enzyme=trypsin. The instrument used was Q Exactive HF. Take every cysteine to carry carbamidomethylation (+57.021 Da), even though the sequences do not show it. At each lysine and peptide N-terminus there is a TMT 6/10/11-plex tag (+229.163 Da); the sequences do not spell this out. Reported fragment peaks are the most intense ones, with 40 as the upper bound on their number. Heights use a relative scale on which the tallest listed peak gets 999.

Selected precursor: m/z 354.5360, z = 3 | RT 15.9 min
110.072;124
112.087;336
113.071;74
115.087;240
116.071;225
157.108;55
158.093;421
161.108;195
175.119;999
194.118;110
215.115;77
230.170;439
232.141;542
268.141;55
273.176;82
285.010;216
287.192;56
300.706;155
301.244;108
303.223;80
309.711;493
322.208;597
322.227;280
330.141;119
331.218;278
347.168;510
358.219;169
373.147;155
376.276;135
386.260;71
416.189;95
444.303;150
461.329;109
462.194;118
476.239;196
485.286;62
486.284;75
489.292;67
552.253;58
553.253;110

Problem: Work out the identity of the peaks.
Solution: 175.12 is y_1, 347.17 is y_3, 230.17 is tag ion, 158.09 is y_1-NH3, 112.09 is imm R-NH3, 331.22 is b_1, 358.22 is b_4(2+), 300.71 is b_3(2+), 444.30 is b_2, 330.14 is y_3-NH3, 462.19 is y_4, 303.22 is a_1, 157.11 is y_1-H2O

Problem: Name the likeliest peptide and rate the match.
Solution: TLRDGDR [good]

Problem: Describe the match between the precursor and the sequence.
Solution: Computed m/z 354.5349, giving +3.2 ppm error.

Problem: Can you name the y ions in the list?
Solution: y1, y3 and y4.